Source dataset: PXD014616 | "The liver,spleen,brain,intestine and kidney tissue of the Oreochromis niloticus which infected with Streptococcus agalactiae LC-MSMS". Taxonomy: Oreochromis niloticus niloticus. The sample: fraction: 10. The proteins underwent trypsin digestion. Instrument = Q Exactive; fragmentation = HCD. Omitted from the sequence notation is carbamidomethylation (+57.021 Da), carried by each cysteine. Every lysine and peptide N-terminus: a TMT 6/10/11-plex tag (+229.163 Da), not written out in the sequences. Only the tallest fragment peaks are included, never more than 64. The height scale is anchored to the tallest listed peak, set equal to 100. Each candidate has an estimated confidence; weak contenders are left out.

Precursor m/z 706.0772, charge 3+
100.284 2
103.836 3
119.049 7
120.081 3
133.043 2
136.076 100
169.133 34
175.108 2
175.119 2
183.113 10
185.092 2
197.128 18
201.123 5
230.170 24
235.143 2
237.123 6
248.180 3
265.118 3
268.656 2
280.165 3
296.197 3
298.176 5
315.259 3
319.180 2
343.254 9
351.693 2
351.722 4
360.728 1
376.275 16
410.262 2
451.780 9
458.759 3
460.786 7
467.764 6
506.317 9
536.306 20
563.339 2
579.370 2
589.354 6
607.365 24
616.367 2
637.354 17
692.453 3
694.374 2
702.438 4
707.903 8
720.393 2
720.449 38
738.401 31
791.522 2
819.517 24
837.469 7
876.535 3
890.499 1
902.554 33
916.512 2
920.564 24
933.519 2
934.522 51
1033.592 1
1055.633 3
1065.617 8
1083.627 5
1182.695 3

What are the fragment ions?
376.275 [y1 +K]; 536.306 [y2 +C]; 268.656 [y2++]; 637.354 [y3 +T]; 319.180 [y3++]; 738.401 [y4 +T]; 837.469 [y5 +V]; 934.522 [y6 +P]; 467.764 [y6++]; 1033.592 [y7 +V]; 343.254 [b1 +L]; 506.317 [b2 +Y]; 607.365 [b3 +T]; 720.449 [b4 +L]; 819.517 [b5 +V]; 920.564 [b6 +T]; 1083.627 [b7 +Y]; 1182.695 [b8 +V]; 720.393 [y4-H2O]; 916.512 [y6-H2O]; 458.759 [y6-H2O++]; 589.354 [b3-H2O]; 702.438 [b4-H2O]; 902.554 [b6-H2O]; 1065.617 [b7-H2O]; 315.259 [a1]; 579.370 [a3]; 692.453 [a4]; 791.522 [a5]; 1055.633 [a7]; 169.133 [internal-VP-CO]; 183.113 [internal-VT-H2O]; 197.128 [internal-VP]; 201.123 [internal-VT]; 237.123 [internal-YT-CO]; 265.118 [internal-YT]; 280.165 [internal-PVT-H2O]; 296.197 [internal-VPV]; 298.176 [internal-PVT]; 133.043 [C(cam) immonium]; 136.076 [Y immonium]; 230.170 [tag ion]

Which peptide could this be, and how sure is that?
LYTLVTYVPVTTCK
Match confidence: 0.99

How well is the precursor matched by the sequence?
m/z (calc) = 706.0758; error = +2.0 ppm.

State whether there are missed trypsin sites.
No, none.

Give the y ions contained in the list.
y1, y2, y3, y4, y5, y6 and y7.

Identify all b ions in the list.
b1, b2, b3, b4, b5, b6, b7 and b8.